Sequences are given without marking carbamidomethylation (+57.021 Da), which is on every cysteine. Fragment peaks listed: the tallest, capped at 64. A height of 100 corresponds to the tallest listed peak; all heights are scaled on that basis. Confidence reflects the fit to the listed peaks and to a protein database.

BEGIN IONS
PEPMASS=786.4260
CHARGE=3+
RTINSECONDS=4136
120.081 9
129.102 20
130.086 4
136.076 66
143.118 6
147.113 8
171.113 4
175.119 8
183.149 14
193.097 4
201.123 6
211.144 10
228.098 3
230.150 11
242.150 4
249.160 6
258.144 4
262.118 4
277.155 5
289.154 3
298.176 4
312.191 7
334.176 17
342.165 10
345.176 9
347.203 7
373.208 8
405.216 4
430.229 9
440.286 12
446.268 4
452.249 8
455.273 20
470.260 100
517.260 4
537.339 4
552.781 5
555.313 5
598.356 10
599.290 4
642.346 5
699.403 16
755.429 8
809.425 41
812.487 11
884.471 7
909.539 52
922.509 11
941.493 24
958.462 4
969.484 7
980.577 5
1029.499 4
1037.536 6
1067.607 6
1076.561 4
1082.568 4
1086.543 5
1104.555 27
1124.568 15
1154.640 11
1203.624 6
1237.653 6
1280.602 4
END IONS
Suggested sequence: KTDPLSLEGYVSSAPLTKPPEK
ID confidence: secure, 99%
Other candidates: none
Elemental formula: C106H173N25O35
Precursor error: +1.5 ppm
Matched intensity: 71%
Organism: Homo sapiens
Precursor neutral mass: 2356.256 Da
Interpreted peaks:
129.102  y1-H2O
130.086  y1-NH3
136.076  imm(Y)
147.113  y1
183.149  PL-CO internal
201.123  LS internal
211.144  PL internal
230.150  b2
258.144  y2-H2O
298.176  PLS internal
312.191  PLT internal
345.176  b3
373.208  y3
440.286  PLTK internal
446.268  y8-H2O 2+
452.249  y4-H2O
455.273  y8 2+
470.260  y4
537.339  PLTKP internal
552.781  b10 2+
555.313  b5
598.356  y5
642.346  b6
699.403  y6
755.429  b7
812.487  y7
884.471  b8
909.539  y8
941.493  b9
980.577  y9
1067.607  y10
1076.561  a10
1086.543  b10-H2O
1104.555  b10
1154.640  y11
1203.624  b11

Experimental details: Source organism: Homo sapiens. The sample: clinical group: histologically normal; time: fetal; material: brain; extract: basic reversed-phase peptide fractionation; method: basic reversed-phase fractionation, LTQ Orbitrap Elite; fraction: 19. The protease here was trypsin. The peptide ions were fragmented by HCD.